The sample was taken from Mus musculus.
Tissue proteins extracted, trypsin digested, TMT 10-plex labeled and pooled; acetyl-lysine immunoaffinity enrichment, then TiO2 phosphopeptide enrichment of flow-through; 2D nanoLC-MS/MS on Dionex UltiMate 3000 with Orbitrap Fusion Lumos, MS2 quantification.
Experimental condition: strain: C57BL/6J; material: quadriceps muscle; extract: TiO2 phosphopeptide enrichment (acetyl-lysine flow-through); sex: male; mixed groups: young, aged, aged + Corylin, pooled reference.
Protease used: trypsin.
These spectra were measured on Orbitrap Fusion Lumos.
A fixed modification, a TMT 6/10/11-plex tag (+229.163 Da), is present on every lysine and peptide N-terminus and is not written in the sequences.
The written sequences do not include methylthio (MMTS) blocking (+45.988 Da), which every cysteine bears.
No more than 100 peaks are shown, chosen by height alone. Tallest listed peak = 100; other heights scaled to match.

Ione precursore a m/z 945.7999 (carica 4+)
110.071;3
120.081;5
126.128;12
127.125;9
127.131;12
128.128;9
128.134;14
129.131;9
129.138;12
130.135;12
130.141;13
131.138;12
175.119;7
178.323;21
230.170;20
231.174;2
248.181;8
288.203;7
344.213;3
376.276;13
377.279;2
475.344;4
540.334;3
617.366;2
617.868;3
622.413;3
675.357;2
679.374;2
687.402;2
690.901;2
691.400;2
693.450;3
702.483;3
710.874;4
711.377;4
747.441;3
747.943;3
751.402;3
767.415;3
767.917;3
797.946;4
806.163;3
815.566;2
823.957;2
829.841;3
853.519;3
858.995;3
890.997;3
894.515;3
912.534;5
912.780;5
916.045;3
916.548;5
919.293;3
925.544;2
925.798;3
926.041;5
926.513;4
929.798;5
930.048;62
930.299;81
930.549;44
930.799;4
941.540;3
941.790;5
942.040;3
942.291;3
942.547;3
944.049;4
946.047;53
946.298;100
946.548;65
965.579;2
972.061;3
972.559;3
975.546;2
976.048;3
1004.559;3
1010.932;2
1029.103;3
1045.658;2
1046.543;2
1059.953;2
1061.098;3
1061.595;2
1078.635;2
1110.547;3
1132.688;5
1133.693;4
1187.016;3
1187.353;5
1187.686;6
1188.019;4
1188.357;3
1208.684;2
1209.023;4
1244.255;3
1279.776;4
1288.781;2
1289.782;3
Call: NM[Oxidation]LFSGTNIAAGKAVGIVATTGVSTEIGKIR (90%)
Chemical formula: C158[13C]12H290N41[15N]3O49S; Theoretical neutral mass: 3779.1588 Da; Mass error: +3.1 ppm; Matched intensity: 27%; Protein: Sarcoplasmic/endoplasmic reticulum calcium ATPase 1 (Atp2a1, Q8R429); Protein's organism: Mus musculus; Neutral mass: 3779.170 Da; Order taken from the database: M2-F4, S5-N8, I9-A14, G16-T21, G22-V23, T25-E26, G28-K29
Ion assignments: 175.12: y1 | 288.20: y2 | 702.48: y4 | 815.57: y5 | 1045.66: y7 | 1132.69: y8 | 1288.78: y10 | 916.05: y16++ | 965.58: y17++ | 344.21: b1 | 751.40: b4 | 1110.55: b8 | 975.55: b15++ | 540.33: b3-CH4SO | 687.40: b4-CH4SO | 1046.54: b8-CH4SO | 929.80: prec-CH4SO++++ | 941.54: prec-NH3++++ | 120.08: F immonium | 230.17: tag ion | 126.13: tag reporter | 127.13: tag reporter | 127.13: tag reporter | 128.13: tag reporter | 128.13: tag reporter | 129.13: tag reporter | 129.14: tag reporter | 130.14: tag reporter | 130.14: tag reporter | 131.14: tag reporter | 231.17: tag ion isotope | 916.55: y16++ isotope | 941.79: prec-NH3++++ isotope | 942.04: prec-NH3++++ 2nd isotope | 942.29: prec-NH3++++ 3rd isotope | 976.05: b15++ isotope | 1133.69: y8 isotope | 1289.78: y10 isotope